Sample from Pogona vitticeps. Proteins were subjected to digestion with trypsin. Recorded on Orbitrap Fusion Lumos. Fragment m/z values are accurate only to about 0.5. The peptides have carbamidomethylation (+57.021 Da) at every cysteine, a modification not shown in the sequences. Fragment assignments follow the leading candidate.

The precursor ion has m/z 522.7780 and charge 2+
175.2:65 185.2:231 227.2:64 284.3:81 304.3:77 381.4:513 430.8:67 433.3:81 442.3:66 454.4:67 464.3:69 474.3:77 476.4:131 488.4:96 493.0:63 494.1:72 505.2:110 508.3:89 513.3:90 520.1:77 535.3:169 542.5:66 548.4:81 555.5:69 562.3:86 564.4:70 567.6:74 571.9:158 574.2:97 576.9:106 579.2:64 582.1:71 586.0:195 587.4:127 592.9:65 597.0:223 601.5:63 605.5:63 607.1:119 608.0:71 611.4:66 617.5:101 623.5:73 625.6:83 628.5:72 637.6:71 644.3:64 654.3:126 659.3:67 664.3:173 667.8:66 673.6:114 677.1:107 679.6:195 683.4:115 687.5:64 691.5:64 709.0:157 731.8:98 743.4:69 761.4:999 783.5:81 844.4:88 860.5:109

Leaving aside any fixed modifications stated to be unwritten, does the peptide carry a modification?
No reportable modification.

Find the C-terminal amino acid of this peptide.
Arginine (R)

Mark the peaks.
175.2 y1+ | 464.3 y4+ | 535.3 y5+ | 664.3 y6+ | 761.4 y7+ | 860.5 y8+ | 430.8 y8++ | 185.2 b2+ | 284.3 b3+ | 783.5 b8+ | 743.4 y7-H2O+ | 381.4 y7++ or b4+

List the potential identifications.
- LAVPEAAMSR	0.99

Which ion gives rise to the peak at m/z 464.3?
The signal at m/z 464.3 corresponds to y4+, namely the last 4 residues (AMSR), charge 1+.

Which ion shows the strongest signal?
m/z 761.4 is labelled y7+, which refers to the last 7 residues (PEAAMSR), charge 1+.